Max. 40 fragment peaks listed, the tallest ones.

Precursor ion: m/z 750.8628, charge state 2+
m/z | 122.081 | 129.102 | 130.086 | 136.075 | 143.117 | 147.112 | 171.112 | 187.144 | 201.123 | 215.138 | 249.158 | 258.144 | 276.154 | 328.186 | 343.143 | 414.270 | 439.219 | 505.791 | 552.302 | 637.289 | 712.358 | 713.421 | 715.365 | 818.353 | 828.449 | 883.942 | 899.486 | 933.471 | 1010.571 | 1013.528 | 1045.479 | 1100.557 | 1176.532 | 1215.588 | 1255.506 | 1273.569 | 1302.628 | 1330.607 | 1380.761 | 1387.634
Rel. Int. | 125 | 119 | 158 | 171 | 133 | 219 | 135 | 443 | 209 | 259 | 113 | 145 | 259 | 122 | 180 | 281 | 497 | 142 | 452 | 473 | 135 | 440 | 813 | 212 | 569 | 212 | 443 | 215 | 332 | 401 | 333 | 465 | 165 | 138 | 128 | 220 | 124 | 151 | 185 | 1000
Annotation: y12 = 1387.634 | y5 = 715.365 | y6 = 828.449 | y3 = 439.219 | y9 = 1100.557 | y4 = 552.302 | y7 = 899.486 | y8 = 1013.528 | b10-NH3 = 1045.479 | y2 = 276.154 | y1 = 147.112 | Imm-Y = 136.075 | y1-NH3 = 130.086 | y11 = 1330.607 | a3 = 258.144 | y10 = 1215.588 | b2 = 171.112 | a2 = 143.117 | y1-H2O = 129.102
Peptide: IGDDSNALYLYEK
Assignment confidence: confident
Other candidates: none in contention
Chemical formula: C67H101N15O24
Precursor error: -2.2 ppm
Share of listed intensity explained: 58%
Protein match: Bacterial non-heme ferritin (ftnA, Q99SZ3)
Position in protein: 144-156
Protein's organism: Staphylococcus aureus
Observed mass: 1499.711 Da
Residues whose order the peaks leave open: none

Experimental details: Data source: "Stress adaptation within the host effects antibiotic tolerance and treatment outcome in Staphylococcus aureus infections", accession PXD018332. Species of origin: Staphylococcus aureus. Experimental condition: extract: insoluble protein fraction, trypsin digest. enzyme=trypsin. Acquisition was done on Q Exactive.